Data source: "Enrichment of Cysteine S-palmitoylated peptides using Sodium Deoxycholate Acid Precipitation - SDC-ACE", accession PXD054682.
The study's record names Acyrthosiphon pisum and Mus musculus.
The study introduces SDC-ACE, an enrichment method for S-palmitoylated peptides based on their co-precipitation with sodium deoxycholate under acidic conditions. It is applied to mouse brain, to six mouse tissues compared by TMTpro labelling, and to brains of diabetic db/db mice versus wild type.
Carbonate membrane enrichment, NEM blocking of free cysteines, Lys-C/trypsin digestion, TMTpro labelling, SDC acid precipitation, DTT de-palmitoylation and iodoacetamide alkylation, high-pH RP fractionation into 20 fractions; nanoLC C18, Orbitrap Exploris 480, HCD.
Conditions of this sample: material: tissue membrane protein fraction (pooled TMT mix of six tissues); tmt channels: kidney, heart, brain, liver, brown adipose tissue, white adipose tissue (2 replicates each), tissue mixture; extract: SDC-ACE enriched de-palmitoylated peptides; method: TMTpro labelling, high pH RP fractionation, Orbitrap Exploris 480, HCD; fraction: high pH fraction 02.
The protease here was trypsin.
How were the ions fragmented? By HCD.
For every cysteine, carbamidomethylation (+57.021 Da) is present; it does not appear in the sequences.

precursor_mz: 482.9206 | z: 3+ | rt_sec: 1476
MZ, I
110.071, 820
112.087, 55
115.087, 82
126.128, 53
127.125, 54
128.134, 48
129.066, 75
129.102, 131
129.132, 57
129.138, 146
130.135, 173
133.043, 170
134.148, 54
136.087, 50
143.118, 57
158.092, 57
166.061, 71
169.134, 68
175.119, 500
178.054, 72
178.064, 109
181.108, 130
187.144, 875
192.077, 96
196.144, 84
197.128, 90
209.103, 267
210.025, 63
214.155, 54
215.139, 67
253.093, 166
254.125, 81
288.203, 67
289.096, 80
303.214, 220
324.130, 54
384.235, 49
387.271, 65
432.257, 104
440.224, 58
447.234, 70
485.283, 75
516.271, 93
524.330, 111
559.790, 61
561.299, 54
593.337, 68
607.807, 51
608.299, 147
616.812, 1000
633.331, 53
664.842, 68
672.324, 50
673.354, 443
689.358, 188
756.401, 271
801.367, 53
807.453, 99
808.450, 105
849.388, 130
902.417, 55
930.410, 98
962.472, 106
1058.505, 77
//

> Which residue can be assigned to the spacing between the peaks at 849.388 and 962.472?
The spacing of 113.084 matches leucine or isoleucine (L/I), whose residue mass is 113.084.

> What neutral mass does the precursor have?
1445.740 Da; that is (m/z − 1.00728) times 3.

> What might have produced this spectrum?
TLNRLCAGEEKR (confident, 99%)

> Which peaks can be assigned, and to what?
175.119: y1 +R, 303.214: y2 +K, 432.257: y3 +E, 561.299: y4 +E, 689.358: y6 +AG, 849.388: y7 +C, 962.472: y8 +L, 559.790: y9²⁺ +R, 616.812: y10²⁺ +N, 673.354: y11²⁺ +L, 215.139: b2 +TL, 485.283: b4 +NR, 158.092: y1-NH3, 607.807: y10-H2O²⁺, 608.299: y10-NH3²⁺, 664.842: y11-NH3²⁺, 197.128: b2-H2O, 187.144: a2, 129.066: int. AG, 289.096: int. CAG, 384.235: int. LNR, 112.087: immonium R-NH3, 133.043: immonium C(cam)

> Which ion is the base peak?
Peak m/z 616.812 -> y10²⁺: the last 10 residues (NRLCAGEEKR), charge 2+.

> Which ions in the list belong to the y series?
y1, y2, y3, y4, y6, y7, y8, y9, y10 and y11.

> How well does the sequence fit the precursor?
Theoretical m/z = 482.9209, thus error = -0.6 ppm.